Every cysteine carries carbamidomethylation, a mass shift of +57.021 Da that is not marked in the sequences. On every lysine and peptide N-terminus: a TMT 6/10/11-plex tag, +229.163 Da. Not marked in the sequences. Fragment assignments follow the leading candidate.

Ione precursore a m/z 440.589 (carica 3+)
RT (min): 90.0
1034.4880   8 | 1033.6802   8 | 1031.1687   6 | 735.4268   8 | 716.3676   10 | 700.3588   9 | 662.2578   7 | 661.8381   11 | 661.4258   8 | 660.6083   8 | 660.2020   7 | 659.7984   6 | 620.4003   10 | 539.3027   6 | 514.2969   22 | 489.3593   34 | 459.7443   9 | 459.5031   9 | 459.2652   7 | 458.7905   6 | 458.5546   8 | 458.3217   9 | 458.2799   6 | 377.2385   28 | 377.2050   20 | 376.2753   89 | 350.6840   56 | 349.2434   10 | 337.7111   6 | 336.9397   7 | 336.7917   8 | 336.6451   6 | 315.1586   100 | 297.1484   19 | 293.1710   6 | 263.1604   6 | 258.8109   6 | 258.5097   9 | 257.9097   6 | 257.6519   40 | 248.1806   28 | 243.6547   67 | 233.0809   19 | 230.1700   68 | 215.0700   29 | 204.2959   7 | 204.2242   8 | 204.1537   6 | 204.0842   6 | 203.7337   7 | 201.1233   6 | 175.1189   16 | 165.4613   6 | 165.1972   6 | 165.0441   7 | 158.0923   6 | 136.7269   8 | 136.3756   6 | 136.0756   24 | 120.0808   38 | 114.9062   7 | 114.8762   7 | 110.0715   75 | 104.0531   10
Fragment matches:
mz,ion
376.2753,y1 +K
489.3593,y2 +L
620.4003,y3 +M
735.4268,y4 +D
377.2385,b1 +F
514.2969,b2 +H
257.6519,b2^2
293.1710,b3^2 +A
700.3588,b4 +D
350.6840,b4^2
349.2434,a1
104.0531,immonium M
110.0715,immonium H
120.0808,immonium F
230.1700,tag ion
Rank 1: FHADMLK
Probability correct: 99%
Modifications: only the fixed ones
Chemical formula: C55[13C]8H100N12[15N]2O14S
Monoisotopic mass: 1318.7473 Da
Explained intensity: 45%
Backbone bonds with an ion: 6 of 6

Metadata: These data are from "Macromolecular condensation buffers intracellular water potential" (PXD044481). Biological source: Mus musculus. Conditions of this sample: material: primary lung fibroblasts; tmt channels: control, hypoosmotic, hyperosmotic, low temperature, high temperature (duplicates) mixed in one run. Proteolysis: trypsin. The peptide ions were fragmented by HCD; the mass spectrometer was Q Exactive.